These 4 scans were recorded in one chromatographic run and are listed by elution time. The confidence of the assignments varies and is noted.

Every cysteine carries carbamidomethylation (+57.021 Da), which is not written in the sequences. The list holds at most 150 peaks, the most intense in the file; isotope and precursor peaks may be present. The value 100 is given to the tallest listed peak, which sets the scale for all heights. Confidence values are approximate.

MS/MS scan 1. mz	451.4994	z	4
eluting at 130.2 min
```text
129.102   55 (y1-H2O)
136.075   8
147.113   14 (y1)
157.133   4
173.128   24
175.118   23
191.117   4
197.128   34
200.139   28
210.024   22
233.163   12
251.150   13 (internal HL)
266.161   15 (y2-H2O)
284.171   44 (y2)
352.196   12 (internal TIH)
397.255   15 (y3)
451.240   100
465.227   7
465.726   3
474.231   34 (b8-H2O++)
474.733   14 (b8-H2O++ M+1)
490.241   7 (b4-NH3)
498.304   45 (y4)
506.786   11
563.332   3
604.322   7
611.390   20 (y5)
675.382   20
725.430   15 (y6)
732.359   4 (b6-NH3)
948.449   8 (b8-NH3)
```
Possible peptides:
* QLQHLESELNLTIHK - 99%
Calculated monoisotopic mass: 1801.9686 Da
Error: -0.1 ppm
Explained intensity: 50%
Cleavages seen: 6 of 14
Precursor neutral mass: 1801.968 Da

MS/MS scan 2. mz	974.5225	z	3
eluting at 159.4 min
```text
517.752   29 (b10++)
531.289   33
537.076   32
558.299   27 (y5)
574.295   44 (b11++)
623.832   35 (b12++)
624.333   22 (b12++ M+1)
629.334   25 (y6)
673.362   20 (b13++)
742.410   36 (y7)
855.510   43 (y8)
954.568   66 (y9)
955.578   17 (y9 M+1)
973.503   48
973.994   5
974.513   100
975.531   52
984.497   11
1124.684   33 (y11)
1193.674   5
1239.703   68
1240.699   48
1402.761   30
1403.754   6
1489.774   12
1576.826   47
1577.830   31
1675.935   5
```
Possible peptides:
* ANPNLDKGSHIVVSSYNGIVLLAGQTPR with an M+1 precursor - 85%
* ANPDLDKGSHIVVSSYNGIVLLAGQTPR - 5%
The evidence is split between these peptides.
Calculated monoisotopic mass: 2919.5567 Da
Explained intensity: 43%
Cleavages seen: 10 of 27
Precursor neutral mass: 2920.546 Da (M+1 peak)

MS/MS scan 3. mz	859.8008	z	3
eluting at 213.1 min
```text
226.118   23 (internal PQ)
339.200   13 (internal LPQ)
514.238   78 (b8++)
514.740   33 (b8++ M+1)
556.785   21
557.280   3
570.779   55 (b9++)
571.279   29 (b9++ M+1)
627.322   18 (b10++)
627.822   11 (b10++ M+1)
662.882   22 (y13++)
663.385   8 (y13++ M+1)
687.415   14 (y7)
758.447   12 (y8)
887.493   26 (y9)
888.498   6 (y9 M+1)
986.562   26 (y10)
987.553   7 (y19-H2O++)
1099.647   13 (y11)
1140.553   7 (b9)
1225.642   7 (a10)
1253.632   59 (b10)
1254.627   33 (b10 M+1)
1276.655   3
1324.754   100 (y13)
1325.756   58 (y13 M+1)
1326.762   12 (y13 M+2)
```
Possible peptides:
* HRYEVNNNLLPQLVEAGLVVSGR - 90%
Calculated monoisotopic mass: 2576.3823 Da
Error: -0.7 ppm
Explained intensity: 96%
Cleavages seen: 8 of 22
Precursor neutral mass: 2576.381 Da

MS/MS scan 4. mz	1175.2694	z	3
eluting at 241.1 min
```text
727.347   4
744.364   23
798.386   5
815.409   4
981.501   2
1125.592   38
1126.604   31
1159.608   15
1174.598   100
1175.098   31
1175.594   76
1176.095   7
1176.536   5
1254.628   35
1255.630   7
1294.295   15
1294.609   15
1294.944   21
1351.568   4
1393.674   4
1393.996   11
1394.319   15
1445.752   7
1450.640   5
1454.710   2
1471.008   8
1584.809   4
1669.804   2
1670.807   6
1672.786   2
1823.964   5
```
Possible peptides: no reliable match
Precursor neutral mass: 3522.786 Da

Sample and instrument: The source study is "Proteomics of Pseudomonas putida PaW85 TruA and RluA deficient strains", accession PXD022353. Taxon: Pseudomonas putida KT2440. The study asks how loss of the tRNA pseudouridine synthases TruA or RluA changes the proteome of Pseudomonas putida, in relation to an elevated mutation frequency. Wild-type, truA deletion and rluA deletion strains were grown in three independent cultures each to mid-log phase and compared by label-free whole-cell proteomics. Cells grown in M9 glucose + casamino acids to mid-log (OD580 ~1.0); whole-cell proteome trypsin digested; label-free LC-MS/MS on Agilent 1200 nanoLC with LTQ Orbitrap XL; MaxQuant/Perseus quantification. Conditions of this sample: strain: PaW85 (KT2440 isogenic); material: whole cells; genotype: wild type; medium: M9 glucose + casamino acids; time: mid-log phase. Protease used: trypsin. Note that the instrument was LTQ Orbitrap XL.